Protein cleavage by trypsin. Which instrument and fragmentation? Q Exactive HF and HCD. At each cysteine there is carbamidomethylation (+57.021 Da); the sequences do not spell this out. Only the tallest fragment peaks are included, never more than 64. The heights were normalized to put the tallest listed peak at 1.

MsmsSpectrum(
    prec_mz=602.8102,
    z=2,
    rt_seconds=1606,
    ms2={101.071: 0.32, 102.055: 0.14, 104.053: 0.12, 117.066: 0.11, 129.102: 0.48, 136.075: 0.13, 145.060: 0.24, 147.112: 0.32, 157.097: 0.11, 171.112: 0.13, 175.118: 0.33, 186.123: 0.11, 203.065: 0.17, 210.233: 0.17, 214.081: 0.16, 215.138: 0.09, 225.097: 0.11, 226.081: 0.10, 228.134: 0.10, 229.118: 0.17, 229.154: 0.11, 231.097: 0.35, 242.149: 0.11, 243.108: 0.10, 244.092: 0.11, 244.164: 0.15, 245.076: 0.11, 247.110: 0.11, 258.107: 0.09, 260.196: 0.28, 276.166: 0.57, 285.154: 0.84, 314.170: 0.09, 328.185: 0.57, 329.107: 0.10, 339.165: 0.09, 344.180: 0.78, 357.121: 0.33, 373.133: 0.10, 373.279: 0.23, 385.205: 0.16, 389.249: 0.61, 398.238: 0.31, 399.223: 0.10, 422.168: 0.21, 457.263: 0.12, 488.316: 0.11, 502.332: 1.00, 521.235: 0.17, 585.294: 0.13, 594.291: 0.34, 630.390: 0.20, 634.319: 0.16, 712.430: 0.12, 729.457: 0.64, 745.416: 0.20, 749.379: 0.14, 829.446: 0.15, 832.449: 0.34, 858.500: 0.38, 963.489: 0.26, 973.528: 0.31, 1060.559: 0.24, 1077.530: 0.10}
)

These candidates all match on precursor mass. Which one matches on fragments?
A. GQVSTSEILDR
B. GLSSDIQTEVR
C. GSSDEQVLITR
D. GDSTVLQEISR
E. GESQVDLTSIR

Answer C: GSSDEQVLITR. Compare the matched b and y ions: 2 for A, 3 for B, 9 for C, 2 for D and 1 for E.

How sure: almost certain, 99%
Ions assigned: 101.071 (imm. Q) | 102.055 (imm. E) | 117.066 (a2) | 145.060 (b2) | 175.118 (y1) | 214.081 (b3-18) | 276.166 (y2) | 329.107 (b4-18) | 373.133 (DEQ internal) | 389.249 (y3) | 502.332 (y4) | 594.291 (p-17^2) | 712.430 (y6-17) | 729.457 (y6) | 858.500 (y7) | 973.528 (y8) | 1060.559 (y9)